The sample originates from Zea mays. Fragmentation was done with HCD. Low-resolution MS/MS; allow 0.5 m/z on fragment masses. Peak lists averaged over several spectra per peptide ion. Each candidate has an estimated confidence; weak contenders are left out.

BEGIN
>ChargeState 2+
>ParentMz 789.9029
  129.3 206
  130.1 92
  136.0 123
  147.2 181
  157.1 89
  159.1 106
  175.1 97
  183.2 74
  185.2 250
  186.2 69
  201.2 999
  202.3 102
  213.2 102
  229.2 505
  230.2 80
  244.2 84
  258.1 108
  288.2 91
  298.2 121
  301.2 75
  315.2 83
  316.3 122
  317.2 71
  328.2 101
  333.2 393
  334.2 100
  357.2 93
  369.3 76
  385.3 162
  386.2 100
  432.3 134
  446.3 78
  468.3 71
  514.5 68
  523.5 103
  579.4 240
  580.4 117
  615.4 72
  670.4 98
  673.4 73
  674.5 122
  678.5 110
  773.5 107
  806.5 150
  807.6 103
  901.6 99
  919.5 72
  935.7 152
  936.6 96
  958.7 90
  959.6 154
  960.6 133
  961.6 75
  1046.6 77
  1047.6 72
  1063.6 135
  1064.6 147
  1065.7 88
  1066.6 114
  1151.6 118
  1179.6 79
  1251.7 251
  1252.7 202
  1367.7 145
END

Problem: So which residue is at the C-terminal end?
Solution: Lysine, K.

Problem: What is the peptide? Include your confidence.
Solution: DIVGMQEQVFVWK (99%)

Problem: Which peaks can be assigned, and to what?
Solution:
mz,ion
147.2,y1
333.2,y2
432.3,y3
579.4,y4
678.5,y5
806.5,y6
935.7,y7
468.3,y7++
1063.6,y8
1251.7,y10
229.2,b2
328.2,b3
385.3,b4
773.5,b7
901.6,b8
315.2,y2-H2O
316.3,y2-NH3
1046.6,y8-NH3
523.5,y8-H2O++
201.2,a2
357.2,a4
159.1,W immonium
580.4,y4 M+1
936.6,y7 M+1
1252.7,y10 M+1

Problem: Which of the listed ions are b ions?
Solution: b2, b3, b4, b7 and b8.